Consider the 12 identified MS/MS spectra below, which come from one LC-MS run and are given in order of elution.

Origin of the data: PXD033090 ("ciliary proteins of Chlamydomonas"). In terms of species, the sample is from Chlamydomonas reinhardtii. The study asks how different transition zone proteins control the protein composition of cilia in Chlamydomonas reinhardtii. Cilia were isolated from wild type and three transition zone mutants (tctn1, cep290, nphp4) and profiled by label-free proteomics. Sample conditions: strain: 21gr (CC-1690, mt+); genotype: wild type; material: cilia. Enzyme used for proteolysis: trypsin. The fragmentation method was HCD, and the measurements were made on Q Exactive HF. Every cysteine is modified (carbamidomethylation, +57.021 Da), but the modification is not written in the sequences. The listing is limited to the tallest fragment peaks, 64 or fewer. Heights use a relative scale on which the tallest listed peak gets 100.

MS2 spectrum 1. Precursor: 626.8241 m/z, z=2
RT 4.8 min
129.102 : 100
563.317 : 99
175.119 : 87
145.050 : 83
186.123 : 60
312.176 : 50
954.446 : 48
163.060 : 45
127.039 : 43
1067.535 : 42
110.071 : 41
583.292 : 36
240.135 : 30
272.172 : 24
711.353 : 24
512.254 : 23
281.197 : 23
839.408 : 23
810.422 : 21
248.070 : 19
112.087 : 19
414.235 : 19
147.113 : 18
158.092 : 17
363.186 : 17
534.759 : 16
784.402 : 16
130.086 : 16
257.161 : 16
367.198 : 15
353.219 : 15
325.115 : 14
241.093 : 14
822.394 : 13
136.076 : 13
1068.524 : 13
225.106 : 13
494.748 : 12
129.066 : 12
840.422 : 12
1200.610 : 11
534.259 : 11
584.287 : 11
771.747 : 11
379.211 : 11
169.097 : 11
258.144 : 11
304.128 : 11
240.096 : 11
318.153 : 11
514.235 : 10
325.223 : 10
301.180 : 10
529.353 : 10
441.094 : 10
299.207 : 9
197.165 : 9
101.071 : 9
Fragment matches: 101.071 imm Q, 110.071 imm H, 112.087 imm R-NH3, 158.092 y1-NH3, 169.097 b2-NH3, 175.119 y1, 186.123 b2, 281.197 b3-H2O, 299.207 b3, 312.176 y2, 414.235 b4, 512.254 y4, 534.259 y9++, 583.292 y5, 711.353 y6, 822.394 y7-NH3, 839.408 y7, 954.446 y8, 1067.535 y9
Sequences that fit:
1. GKLDQQAAEHR (almost certain)
Matched intensity: 40%

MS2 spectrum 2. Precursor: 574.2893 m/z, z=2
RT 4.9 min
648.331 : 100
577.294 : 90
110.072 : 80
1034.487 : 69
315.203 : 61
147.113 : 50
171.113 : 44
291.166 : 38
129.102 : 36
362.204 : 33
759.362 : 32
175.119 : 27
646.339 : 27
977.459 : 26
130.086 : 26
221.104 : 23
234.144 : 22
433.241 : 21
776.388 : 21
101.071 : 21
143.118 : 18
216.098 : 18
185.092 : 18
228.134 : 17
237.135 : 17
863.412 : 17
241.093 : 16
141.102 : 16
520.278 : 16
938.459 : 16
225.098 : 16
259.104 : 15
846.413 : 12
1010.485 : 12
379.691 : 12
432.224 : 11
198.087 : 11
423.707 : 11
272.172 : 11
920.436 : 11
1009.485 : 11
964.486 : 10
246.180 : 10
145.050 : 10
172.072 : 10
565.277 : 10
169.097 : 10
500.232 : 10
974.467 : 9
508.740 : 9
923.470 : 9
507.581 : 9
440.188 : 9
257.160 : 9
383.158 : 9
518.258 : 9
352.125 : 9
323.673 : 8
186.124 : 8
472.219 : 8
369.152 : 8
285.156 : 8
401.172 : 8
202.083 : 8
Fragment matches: 101.071 imm Q, 129.102 y1-H2O, 130.086 y1-NH3, 143.118 a2, 147.113 y1, 171.113 b2, 172.072 int. GGG, 198.087 int. SQ-H2O, 202.083 int. GGS, 216.098 int. SQ, 228.134 b3, 234.144 y2, 257.160 a4, 259.104 int. GGGS, 285.156 b4, 291.166 y3, 362.204 y4, 379.691 y9-H2O++, 433.241 y5, 508.740 y13-H2O++, 577.294 y7, 648.331 y8, 759.362 y9-NH3, 776.388 y9, 920.436 y11, 977.459 y12, 1034.487 y13
Sequences that fit:
1. IGGGSQAGSAAGSK (almost certain)
Matched intensity: 57%

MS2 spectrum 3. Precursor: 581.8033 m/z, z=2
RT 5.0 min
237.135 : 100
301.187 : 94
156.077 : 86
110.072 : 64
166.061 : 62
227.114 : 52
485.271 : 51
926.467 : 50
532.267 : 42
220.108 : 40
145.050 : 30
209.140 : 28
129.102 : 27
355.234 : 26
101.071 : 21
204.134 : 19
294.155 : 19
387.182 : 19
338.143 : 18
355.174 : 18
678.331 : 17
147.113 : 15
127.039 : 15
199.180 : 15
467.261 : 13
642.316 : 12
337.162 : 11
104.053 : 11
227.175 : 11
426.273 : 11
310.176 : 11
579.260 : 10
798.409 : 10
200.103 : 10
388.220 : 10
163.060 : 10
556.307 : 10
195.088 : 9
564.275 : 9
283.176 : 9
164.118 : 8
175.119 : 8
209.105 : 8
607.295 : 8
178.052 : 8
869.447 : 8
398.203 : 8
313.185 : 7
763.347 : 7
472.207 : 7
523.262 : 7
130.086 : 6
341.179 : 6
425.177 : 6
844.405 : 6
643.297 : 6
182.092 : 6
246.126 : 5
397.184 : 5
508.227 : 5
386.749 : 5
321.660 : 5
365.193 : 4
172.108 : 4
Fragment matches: 110.072 imm H, 129.102 y1-H2O, 130.086 y1-NH3, 147.113 y1, 195.088 int. HG, 204.134 y2, 209.140 a2, 237.135 b2, 283.176 y3-H2O, 294.155 b3, 301.187 y3, 365.193 b4, 388.220 y4, 467.261 y5-H2O, 485.271 y5, 523.262 y12-H2O++, 532.267 y12++, 556.307 y6, 607.295 b7, 678.331 b8, 798.409 y9, 844.405 b10-H2O, 869.447 y10, 926.467 y11
Sequences that fit:
1. VHGAGNAAPSPGK (almost certain)
Matched intensity: 50%

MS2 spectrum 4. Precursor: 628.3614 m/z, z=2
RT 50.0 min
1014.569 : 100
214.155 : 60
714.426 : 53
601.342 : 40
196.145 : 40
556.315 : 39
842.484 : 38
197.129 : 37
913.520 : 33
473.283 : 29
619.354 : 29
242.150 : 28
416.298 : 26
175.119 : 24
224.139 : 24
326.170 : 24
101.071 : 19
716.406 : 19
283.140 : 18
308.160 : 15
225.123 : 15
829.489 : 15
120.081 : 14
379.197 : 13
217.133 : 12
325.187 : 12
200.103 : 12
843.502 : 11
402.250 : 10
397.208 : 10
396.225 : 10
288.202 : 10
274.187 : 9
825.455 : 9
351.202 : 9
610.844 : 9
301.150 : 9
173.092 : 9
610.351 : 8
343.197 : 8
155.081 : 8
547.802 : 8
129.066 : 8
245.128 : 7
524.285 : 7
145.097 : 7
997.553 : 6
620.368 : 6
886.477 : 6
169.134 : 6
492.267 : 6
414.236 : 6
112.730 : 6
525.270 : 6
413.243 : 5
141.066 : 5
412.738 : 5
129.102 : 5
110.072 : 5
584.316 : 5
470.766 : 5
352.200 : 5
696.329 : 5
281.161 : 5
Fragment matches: 101.071 a1, 145.097 int. TA-CO, 155.081 int. TA-H2O, 173.092 int. TA, 175.119 y1, 200.103 int. AQ, 214.155 a2, 224.139 b2-H2O, 225.123 b2-NH3, 242.150 b2, 274.187 y2, 283.140 int. TAQ-H2O, 301.150 int. TAQ, 325.187 b3-H2O, 326.170 b3-NH3, 343.197 b3, 396.225 b4-H2O, 397.208 b4-NH3, 402.250 y3, 414.236 b4, 473.283 y4, 524.285 b5-H2O, 525.270 b5-NH3, 584.316 y5-NH3, 601.342 y5, 619.354 p-H2O++, 714.426 y6, 825.455 y7-NH3, 842.484 y7, 913.520 y8, 1014.569 y9
Sequences that fit:
1. QLTAQLQAQVR (almost certain)
Matched intensity: 64%

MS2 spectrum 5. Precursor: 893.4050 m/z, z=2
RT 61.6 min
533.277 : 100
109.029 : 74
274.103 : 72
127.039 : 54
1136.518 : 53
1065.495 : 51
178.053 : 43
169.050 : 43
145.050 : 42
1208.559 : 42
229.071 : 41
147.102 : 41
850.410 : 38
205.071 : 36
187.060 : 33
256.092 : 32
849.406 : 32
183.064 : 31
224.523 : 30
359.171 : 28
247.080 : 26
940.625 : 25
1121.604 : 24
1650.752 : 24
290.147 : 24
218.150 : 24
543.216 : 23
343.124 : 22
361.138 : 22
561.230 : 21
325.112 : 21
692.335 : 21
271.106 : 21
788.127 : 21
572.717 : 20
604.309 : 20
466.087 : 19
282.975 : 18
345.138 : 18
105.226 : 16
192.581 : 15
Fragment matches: 218.150 y2, 256.092 b3-H2O, 274.103 b3, 290.147 int. FAA, 345.138 b4, 533.277 y5, 561.230 b6-H2O, 604.309 y6, 849.406 y9, 1065.495 y11, 1136.518 y12
Sequences that fit:
1. ASDASFAASEASSAPSMAK (highly likely)
Matched intensity: 33%

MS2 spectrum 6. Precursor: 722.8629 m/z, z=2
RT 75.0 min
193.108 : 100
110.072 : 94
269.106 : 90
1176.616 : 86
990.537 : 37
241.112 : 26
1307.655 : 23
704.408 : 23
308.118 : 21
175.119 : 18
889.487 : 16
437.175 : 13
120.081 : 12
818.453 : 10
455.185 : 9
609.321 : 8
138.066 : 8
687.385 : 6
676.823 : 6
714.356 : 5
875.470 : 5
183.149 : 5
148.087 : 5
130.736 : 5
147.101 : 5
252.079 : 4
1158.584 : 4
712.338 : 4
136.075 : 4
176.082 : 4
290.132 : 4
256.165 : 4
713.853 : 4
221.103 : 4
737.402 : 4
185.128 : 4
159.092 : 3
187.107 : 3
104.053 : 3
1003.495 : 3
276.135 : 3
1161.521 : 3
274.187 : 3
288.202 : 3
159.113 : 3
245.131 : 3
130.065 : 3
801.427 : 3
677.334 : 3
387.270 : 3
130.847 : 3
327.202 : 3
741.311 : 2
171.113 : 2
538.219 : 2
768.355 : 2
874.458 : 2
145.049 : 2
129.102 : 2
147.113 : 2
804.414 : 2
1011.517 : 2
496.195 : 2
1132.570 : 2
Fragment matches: 104.053 imm M, 110.072 imm H, 136.075 imm Y, 159.092 imm W, 175.119 y1, 241.112 a2, 269.106 b2, 274.187 y2, 387.270 y3, 437.175 b3-H2O, 455.185 b3, 538.219 b4-H2O, 687.385 y6-NH3, 704.408 y6, 713.853 p-H2O++, 714.356 p-H2O++ M+1, 741.311 b6, 801.427 y7-NH3, 818.453 y7, 889.487 y8, 990.537 y9, 1176.616 y10, 1307.655 y11
Sequences that fit:
1. HMWTANPGYIVR (almost certain)
Matched intensity: 64%

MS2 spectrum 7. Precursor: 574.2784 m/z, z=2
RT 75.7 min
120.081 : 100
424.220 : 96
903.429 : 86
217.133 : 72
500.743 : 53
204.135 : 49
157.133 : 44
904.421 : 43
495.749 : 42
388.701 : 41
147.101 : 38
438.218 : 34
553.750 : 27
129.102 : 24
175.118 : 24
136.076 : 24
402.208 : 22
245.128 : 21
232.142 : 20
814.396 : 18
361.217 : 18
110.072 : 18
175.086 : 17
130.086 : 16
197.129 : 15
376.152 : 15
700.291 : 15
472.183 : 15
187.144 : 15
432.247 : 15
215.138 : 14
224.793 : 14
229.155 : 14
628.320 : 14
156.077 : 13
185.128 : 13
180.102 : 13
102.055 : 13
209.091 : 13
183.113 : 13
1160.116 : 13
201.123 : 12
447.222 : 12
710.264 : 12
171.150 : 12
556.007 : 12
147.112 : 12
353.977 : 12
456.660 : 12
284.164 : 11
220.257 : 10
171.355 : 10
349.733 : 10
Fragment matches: 102.055 imm E, 120.081 imm F, 129.102 y1-H2O, 130.086 y1-NH3, 147.112 y1, 204.135 y2, 217.133 a2, 245.128 b2, 432.247 y4, 472.183 int. PENM, 500.743 y9++, 903.429 y8
Sequences that fit:
1. FPPENMLDGK (almost certain)
Matched intensity: 36%

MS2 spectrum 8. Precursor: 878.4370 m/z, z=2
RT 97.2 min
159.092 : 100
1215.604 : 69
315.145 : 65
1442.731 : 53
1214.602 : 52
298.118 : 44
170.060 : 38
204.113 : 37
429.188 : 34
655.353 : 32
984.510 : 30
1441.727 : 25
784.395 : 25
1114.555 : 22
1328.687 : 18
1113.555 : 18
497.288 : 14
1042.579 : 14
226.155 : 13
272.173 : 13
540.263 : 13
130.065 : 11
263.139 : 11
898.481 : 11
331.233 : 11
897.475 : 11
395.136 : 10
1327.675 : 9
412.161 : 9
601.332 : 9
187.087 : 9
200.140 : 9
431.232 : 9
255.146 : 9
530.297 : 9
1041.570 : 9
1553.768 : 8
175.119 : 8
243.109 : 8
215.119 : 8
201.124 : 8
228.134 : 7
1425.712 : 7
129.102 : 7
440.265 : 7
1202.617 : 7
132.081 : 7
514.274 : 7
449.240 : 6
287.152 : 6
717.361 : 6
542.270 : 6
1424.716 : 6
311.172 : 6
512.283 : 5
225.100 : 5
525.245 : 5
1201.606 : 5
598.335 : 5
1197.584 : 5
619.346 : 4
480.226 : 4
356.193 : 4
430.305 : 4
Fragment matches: 159.092 imm W, 175.119 y1, 200.140 int. NI-CO, 201.124 int. SI, 228.134 int. NI, 243.109 int. QN, 255.146 y2-NH3, 272.173 y2, 287.152 a2, 298.118 b2-NH3, 315.145 b2, 356.193 int. QNI, 412.161 b3-NH3, 429.188 b3, 440.265 y4, 449.240 y9++, 497.288 y5, 514.274 a4, 525.245 b4-NH3, 542.270 b4, 598.335 y6, 655.353 y7, 784.395 y8, 897.475 y9, 898.481 y9 M+1, 984.510 y10, 1113.555 y11, 1114.555 y11 M+1, 1197.584 y12-NH3, 1214.602 y12, 1215.604 y12 M+1, 1327.675 y13, 1424.716 y14-NH3, 1425.712 y14-NH3 M+1, 1441.727 y14
Sequences that fit:
1. WQNITESIEGTGPAPR (almost certain)
Matched intensity: 66%

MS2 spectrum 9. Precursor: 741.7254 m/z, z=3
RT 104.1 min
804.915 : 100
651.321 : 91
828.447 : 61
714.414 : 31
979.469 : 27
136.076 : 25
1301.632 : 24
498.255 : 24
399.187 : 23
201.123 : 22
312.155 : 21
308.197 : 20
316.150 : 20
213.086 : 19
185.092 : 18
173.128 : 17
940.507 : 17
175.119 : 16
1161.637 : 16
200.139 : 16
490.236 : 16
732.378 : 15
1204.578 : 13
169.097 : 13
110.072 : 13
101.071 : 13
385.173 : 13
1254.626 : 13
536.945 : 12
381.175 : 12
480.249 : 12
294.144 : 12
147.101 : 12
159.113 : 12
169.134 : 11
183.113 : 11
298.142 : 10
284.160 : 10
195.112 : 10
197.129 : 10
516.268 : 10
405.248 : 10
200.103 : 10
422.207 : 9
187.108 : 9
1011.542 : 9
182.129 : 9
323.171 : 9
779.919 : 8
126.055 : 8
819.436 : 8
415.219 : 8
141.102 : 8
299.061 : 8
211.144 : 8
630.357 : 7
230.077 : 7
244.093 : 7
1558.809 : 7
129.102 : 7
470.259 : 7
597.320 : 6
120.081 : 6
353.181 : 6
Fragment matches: 101.071 imm Q, 110.072 imm H, 169.134 int. VP-CO, 173.128 a2, 175.119 y1, 183.113 b2-H2O, 185.092 int. PS, 195.112 int. PP, 197.129 int. VP, 201.123 b2, 211.144 int. PL, 298.142 b3-H2O, 308.197 int. PPL, 316.150 b3, 323.171 int. PPQ, 385.173 b4-H2O, 405.248 int. PPLP, 415.219 int. VDSL, 490.236 y9++, 498.255 b5-H2O, 516.268 b5, 597.320 b6-H2O, 630.357 int. PPLPPQ, 651.321 y12++, 804.915 y15++, 979.469 y9, 1204.578 y11, 1301.632 y12
Sequences that fit:
1. TVDSLVPPLPPQPPSHQNSGR (highly likely)
Matched intensity: 53%

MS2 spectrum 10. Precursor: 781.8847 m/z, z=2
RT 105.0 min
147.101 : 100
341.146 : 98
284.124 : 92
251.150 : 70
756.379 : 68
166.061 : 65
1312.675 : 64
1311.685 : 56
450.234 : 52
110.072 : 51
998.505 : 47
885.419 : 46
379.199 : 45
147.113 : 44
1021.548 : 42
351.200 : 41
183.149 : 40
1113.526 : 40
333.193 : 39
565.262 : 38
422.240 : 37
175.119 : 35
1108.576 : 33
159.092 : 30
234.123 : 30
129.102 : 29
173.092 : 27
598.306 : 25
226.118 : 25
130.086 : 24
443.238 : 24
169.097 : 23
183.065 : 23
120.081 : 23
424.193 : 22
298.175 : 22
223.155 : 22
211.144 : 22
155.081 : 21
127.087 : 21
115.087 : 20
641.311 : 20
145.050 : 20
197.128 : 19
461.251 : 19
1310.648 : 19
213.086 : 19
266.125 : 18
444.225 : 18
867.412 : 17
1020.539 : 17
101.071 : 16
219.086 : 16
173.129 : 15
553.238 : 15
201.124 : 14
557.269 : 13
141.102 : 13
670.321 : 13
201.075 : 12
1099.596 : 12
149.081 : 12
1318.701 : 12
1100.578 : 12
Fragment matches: 101.071 imm Q, 110.072 imm H, 129.102 y1-H2O, 130.086 y1-NH3, 147.113 y1, 159.092 imm W, 197.128 a2, 226.118 int. GPA, 284.124 int. PAD, 333.193 y2, 341.146 int. GPAD, 351.200 a4, 379.199 b4, 422.240 a5, 424.193 int. GTHQ, 443.238 y3-H2O, 444.225 y3-NH3, 450.234 b5, 461.251 y3, 557.269 y9++, 565.262 b6, 598.306 y4, 641.311 y11++, 756.379 y6, 867.412 y7-H2O, 885.419 y7, 998.505 y8, 1113.526 y9
Sequences that fit:
1. (pyro)-QLGPADLEGTHQWK (almost certain)
Matched intensity: 51%

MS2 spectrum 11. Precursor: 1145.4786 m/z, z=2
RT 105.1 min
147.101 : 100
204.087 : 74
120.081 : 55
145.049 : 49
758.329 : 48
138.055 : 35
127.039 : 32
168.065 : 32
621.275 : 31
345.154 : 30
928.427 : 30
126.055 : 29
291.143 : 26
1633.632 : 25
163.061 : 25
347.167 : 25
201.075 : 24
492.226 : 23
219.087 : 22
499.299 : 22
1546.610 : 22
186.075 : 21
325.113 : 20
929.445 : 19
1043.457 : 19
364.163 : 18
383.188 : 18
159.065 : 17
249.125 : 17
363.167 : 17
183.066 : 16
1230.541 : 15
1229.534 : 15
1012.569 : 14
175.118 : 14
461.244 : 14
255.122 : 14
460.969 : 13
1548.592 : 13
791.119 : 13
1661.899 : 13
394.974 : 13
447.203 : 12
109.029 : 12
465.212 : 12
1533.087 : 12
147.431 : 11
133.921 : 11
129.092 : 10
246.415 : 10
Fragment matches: 120.081 imm F, 175.118 y1, 345.154 b4-H2O, 363.167 b4, 461.244 y4, 492.226 b5-H2O, 621.275 y5, 758.329 y6, 928.427 y8, 1043.457 y9, 1229.534 y11, 1230.541 y11 M+1, 1546.610 y14, 1633.632 y15
Sequences that fit:
1. GGFTFFSSDDADDAVHCQGTR (almost certain)
Matched intensity: 30%

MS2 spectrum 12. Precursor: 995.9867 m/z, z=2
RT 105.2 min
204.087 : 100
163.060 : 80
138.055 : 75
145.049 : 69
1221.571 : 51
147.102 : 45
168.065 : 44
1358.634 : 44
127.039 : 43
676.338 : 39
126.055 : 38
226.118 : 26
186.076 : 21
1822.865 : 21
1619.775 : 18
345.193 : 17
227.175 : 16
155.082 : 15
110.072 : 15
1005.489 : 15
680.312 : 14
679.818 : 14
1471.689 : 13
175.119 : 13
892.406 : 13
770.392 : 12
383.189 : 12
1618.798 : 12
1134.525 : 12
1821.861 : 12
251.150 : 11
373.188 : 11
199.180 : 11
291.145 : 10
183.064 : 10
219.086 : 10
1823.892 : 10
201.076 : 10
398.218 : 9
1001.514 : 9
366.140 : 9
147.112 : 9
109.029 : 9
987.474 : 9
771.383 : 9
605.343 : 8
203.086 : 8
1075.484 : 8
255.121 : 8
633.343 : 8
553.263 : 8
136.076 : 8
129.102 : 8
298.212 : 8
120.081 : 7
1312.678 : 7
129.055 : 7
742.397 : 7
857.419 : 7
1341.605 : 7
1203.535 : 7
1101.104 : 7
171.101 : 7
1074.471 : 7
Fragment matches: 110.072 imm H, 120.081 imm F, 155.082 b2, 175.119 y1, 226.118 b3, 345.193 a4, 373.188 b4, 398.218 int. FLH, 605.343 a6, 633.343 b6, 676.338 y7, 679.818 y13++, 770.392 b7, 857.419 b8, 892.406 y9, 987.474 p-NH3++, 1005.489 y10, 1134.525 y11, 1221.571 y12, 1341.605 y13-NH3, 1358.634 y13, 1471.689 y14, 1618.798 y15
Sequences that fit:
1. GPAFFLHSELTDSAASGQR (almost certain)
Matched intensity: 31%